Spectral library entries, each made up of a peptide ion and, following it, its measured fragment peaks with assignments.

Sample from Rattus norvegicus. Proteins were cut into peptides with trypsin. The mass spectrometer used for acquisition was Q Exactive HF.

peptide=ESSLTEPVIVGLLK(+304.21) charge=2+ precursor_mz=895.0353
[110.071,5];
[120.081,9];
[136.076,3];
[159.092,2];
[169.134,12] = internal-PV-CO;
[171.113,2] = internal-GL;
[173.128,4] = internal-SL-CO;
[175.071,2] = internal-SS;
[175.119,3];
[181.061,3];
[185.092,2];
[185.165,2] = internal-VI-CO;
[186.087,2];
[187.144,2] = internal-LT-CO;
[197.129,23] = internal-PV;
[199.071,3] = b2-H2O;
[201.123,4] = internal-SL;
[213.087,6] = internal-TE-H2O;
[213.160,2] = internal-VI;
[215.139,4] = internal-LT;
[217.082,3] = b2;
[227.103,2] = internal-EP;
[230.170,8];
[231.098,7] = internal-TE;
[233.180,3];
[240.098,2];
[241.082,2];
[242.150,2];
[250.082,4];
[268.094,5];
[270.145,5];
[272.172,10];
[284.161,8];
[286.104,14] = b3-H2O;
[304.114,8] = b3;
[305.215,9] = cleaved tag;
[310.213,19] = internal-PVI;
[323.225,4];
[326.171,5] = internal-EPV;
[328.152,4] = internal-TEP;
[342.130,4];
[353.182,5];
[371.193,16];
[388.288,5];
[389.203,6] = internal-SSLT;
[393.250,4];
[399.188,7] = b4-H2O;
[409.282,5] = internal-PVIV;
[413.203,3];
[418.299,8];
[421.245,3];
[439.255,4] = internal-EPVI;
[451.320,58] = y1;
[464.215,3];
[466.303,6] = internal-PVIVG;
[480.173,4];
[482.225,16];
[498.183,5];
[500.236,13] = b5-H2O;
[516.194,2];
[518.246,5] = b5;
[522.292,2];
[538.323,2];
[540.304,3];
[551.393,2];
[552.368,9];
[564.404,46] = y2;
[579.387,7] = internal-PVIVGL;
[584.257,2];
[593.256,3];
[611.267,9];
[629.278,10] = b6-H2O;
[647.290,4] = b6;
[670.337,3];
[677.489,19] = y3;
[692.471,2];
[699.435,4];
[701.416,2];
[716.499,2] = y4-H2O;
[726.333,2] = b7-H2O;
[733.507,2];
[734.510,100] = y4;
[785.363,5];
[825.397,3] = b8-H2O;
[833.578,67] = y5;
[843.409,3] = b8;
[913.621,2];
[946.662,34] = y6;
[986.660,2];
[1031.503,2];
[1037.573,3];
[1045.730,6] = y7;
[1124.774,2];
[1142.784,76] = y8;
[1237.721,4];
[1253.814,3] = y9-H2O;
[1271.829,8] = y9;
[1372.874,5] = y10;
[1446.864,3];
[2343.168,2]
Confidence: almost certain

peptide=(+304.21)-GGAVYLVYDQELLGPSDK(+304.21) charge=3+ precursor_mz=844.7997
[110.071,3];
[120.081,3];
[136.076,21] = imm Y;
[144.102,1];
[155.082,1] = internal-GP;
[157.097,1] = internal-PS-CO;
[167.093,2];
[175.119,1];
[185.092,1] = internal-PS;
[213.160,1] = internal-LV;
[215.139,1];
[227.066,1];
[230.114,2] = internal-QE-CO;
[230.170,4];
[233.180,2];
[235.144,2] = internal-VY-CO;
[240.098,2] = internal-QE-H2O;
[241.082,3];
[244.093,6] = internal-DQ;
[255.134,1];
[258.109,10] = internal-QE;
[263.139,2] = internal-VY;
[279.098,5] = internal-YD;
[296.125,3];
[305.215,4] = cleaved tag;
[323.225,4];
[356.109,3];
[371.193,2] = internal-QEL;
[373.136,7] = internal-DQE;
[378.166,3] = internal-VYD;
[388.289,3];
[407.157,9] = internal-YDQ;
[451.320,20] = y1;
[462.300,1] = a3;
[490.295,8] = b3;
[491.177,1];
[491.250,1] = internal-LVYD;
[506.225,2] = internal-VYDQ;
[508.204,2];
[518.189,1];
[519.171,2];
[536.199,8] = internal-YDQE;
[548.372,3];
[561.368,2] = a4;
[566.347,8] = y2;
[578.290,1];
[589.363,31] = b4;
[635.268,2];
[635.368,1] = y3-H2O;
[653.380,10] = y3;
[663.364,1];
[724.432,3] = a5;
[732.422,2] = y4-H2O;
[749.437,1];
[750.433,54] = y4;
[752.427,82] = b5;
[789.444,4] = y5-H2O;
[806.456,2];
[807.454,77] = y5;
[837.509,1];
[837.515,3] = a6;
[838.427,1];
[864.509,2];
[865.511,100] = b6;
[893.455,1];
[920.538,17] = y6;
[936.585,3] = a7;
[963.578,2];
[964.579,91] = b7;
[1024.489,1];
[1033.623,5] = y7;
[1099.649,2] = a8;
[1126.546,1];
[1127.643,16] = b8;
[1162.663,1] = y8;
[1242.671,15] = b9;
[1283.612,1];
[1364.668,1];
[1370.730,2] = b10;
[1382.672,2];
[1457.820,2];
[1481.761,3] = b11-H2O;
[1499.770,21] = b11;
[1684.941,2];
[1799.966,2];
[1851.028,1];
[1879.019,1];
[1938.012,1];
[2076.063,1];
[2146.108,3];
[2309.168,2]
Confidence: almost certain